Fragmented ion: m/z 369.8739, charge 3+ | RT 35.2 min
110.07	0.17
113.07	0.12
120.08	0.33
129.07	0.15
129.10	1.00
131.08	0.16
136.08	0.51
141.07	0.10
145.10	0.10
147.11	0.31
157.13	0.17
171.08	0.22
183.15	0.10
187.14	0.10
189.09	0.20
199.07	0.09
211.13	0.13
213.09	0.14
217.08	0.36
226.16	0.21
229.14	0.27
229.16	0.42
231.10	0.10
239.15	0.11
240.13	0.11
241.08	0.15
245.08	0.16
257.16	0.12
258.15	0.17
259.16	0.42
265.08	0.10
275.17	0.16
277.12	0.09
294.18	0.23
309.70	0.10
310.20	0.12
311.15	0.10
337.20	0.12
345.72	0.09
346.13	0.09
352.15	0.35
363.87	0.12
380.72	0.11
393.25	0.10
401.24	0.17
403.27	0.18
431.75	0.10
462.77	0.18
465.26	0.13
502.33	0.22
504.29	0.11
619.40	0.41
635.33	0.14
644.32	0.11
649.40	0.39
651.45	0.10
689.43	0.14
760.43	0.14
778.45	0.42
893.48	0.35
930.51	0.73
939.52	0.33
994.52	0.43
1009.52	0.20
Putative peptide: ITDEFVKQK
Confidence in the match: 0.99
Mods: none
Error: +2.4 ppm
Matched intensity: 32%
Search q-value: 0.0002
Neutral mass: 1106.600 Da
Fragment annotation: imm(F) 120.08 | y1-H2O 129.10 | y1 147.11 | a2 187.14 | y2-H2O 257.16 | y2-NH3 258.15 | y2 275.17 | int(TDE) 346.13 | parent-H2O+++ 363.87 | y6-H2O++ 380.72 | y3 403.27 | y4 502.33 | y5 649.40 | y6-H2O 760.43 | y6 778.45 | y8 994.52

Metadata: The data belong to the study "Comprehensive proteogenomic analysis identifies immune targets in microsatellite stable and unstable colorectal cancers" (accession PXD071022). This sample is of Homo sapiens origin. HLA class I immunopeptidomics of primary colorectal tumours was combined with matched RNA-seq. The aim was to find tumour-associated and aberrantly expressed tumour-specific antigens, and to test whether microsatellite-stable tumours are antigen poor compared with microsatellite-unstable ones. Each tumour gave one immunoprecipitation, injected twice. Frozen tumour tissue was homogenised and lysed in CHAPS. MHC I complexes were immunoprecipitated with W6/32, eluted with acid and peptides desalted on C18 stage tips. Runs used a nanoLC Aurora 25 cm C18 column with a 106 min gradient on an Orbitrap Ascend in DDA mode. Recorded for this sample: material: primary tumor tissue (colon); clinical group: colorectal adenocarcinoma; extract: HLA class I peptides (W6/32 immunoprecipitation). Enzyme: none (no digestion step). The spectra were recorded on Orbitrap Ascend.